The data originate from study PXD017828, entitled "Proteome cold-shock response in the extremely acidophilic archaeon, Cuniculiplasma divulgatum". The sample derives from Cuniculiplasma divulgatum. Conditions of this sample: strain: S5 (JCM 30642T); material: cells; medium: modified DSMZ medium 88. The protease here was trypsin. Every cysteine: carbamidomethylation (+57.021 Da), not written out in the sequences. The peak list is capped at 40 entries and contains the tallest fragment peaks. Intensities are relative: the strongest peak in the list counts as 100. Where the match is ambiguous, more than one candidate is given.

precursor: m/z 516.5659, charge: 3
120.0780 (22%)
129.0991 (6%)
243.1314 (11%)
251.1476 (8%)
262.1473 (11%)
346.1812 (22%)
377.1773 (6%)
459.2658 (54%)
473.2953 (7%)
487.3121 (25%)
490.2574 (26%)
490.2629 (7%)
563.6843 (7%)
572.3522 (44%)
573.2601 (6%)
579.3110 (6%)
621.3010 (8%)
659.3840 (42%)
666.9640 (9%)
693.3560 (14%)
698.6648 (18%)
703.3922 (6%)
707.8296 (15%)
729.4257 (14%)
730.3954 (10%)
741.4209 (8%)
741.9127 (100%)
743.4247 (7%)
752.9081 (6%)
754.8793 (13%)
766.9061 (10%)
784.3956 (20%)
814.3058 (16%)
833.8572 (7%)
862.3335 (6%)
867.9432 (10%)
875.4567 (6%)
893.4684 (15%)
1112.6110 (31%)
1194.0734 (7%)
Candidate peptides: {"HLDMDSDIMIDSR": "strong, 90%"}
Elemental formula: C62H102N18O24S2; Calculated mass: 1546.6756 Da; Precursor error: +0.2 ppm; Backbone bonds with an ion: 6 of 12; From protein: S-adenosylmethionine synthetase (CPM_0006, A0A1N5RYP3); Organism: Cuniculiplasma divulgatum; Neutral mass: 1546.676 Da
Annotation: y2 = 262.1473 | y3 = 377.1773 | y4 = 490.2629 | y5 = 621.3010 | b2 = 251.1476 | b7 = 814.3058